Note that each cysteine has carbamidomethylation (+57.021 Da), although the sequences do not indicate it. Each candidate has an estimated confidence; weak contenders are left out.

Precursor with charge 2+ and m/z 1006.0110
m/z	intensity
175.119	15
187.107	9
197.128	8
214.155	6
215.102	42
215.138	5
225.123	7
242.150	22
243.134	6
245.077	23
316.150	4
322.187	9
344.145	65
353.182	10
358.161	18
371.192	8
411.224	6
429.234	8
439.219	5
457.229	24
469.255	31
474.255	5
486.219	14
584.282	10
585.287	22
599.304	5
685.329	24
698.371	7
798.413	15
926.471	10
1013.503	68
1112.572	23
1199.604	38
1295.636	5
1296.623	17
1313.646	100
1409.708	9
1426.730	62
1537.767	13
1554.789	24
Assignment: VDELQINSVSQITDFFR (99%)
Formula: C89H139N23O30 | Error: +0.8 ppm | Share of listed intensity explained: 97% | Cleavages seen: 15 of 16 | Neutral mass: 2010.007 Da
Fragment assignments:
y11 1313.646
y8 1013.503
b3 344.145
y12 1426.730
b2 215.102
y10 1199.604
y3 469.255
y13 1554.789
b4 457.229
y5 685.329
y9 1112.572
int DE 245.077
int LQ 242.150
b5 585.287
int DEL 358.161
y11-NH3 1296.623
y1 175.119
y6 798.413
int DELQ 486.219
y13-NH3 1537.767
y7 926.471
y4 584.282
int ELQ-H2O 353.182
a2 187.107
y2 322.187
a4 429.234
int IT-H2O 197.128
int ELQ 371.192
b6 698.371
int EL-H2O 225.123
int EL 243.134
int LQ-CO 214.155
int IT 215.138
b4-H2O 439.219
y11-H2O 1295.636
a3 316.150

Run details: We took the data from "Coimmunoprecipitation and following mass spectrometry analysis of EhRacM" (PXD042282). This sample is of Entamoeba histolytica HM-1:IMSS origin. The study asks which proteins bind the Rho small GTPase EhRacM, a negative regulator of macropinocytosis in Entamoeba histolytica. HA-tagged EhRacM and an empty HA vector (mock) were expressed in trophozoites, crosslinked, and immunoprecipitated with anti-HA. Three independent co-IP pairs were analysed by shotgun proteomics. Sample details: strain: HM-1:IMSS; material: trophozoites; genotype: empty vector (pEhEx-HA mock); treatment: DSP crosslinking; medium: BIS medium; extract: anti-HA co-immunoprecipitation eluate. Cleaved with trypsin. The mass spectrometer used for acquisition was Orbitrap Fusion Lumos.